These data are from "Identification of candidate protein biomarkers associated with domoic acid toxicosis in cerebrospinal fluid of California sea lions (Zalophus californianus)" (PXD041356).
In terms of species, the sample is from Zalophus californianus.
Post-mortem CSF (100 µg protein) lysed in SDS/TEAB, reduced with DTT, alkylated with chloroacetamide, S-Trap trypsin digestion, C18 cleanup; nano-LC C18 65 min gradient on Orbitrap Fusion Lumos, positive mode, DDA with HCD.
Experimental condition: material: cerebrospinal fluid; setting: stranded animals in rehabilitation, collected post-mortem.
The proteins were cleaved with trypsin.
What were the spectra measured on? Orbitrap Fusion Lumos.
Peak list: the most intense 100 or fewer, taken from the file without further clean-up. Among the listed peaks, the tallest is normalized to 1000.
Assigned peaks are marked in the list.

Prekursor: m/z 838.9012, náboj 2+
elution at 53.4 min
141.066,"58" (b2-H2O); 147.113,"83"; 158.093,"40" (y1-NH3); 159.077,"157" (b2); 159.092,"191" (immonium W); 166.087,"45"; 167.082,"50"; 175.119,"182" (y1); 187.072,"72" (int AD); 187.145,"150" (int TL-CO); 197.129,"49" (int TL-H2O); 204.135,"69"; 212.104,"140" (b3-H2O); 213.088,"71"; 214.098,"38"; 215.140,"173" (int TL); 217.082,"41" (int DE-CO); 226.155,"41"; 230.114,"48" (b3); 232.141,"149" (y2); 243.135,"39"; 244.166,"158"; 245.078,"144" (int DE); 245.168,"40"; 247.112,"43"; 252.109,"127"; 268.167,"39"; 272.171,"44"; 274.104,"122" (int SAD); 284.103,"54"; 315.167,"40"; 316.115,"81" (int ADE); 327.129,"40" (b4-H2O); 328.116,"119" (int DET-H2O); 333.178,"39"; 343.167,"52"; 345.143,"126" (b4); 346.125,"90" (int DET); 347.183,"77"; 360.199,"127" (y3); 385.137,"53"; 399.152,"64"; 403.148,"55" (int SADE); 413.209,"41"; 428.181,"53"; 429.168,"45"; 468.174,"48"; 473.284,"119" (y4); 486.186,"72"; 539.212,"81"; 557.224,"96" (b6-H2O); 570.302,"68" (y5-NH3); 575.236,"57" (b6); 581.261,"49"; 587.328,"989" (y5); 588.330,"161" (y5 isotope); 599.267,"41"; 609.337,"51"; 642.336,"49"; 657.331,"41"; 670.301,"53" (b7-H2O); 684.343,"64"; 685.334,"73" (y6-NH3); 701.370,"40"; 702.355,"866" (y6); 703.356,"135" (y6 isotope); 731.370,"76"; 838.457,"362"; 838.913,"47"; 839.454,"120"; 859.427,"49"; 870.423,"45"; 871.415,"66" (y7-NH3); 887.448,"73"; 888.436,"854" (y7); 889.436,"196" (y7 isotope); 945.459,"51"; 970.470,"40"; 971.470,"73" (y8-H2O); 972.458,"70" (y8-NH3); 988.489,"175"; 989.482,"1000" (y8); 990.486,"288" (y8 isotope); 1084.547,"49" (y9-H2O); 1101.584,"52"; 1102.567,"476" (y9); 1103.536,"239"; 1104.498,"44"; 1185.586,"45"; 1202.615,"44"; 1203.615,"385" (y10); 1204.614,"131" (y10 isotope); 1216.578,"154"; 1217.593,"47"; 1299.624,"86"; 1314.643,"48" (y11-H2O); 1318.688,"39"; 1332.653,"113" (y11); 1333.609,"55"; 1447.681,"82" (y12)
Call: ASADETLTWN(+0.98)NLQGR
Probability correct: 98%
Mods: deamidation on N10
Molecular formula: C70H109N21O27
Calculated monoisotopic mass: 1675.7802 Da
Error: +4.6 ppm
Bonds covered: 13 of 14
From protein: Serotransferrin (LOC113916747, A0A6J2CBT6)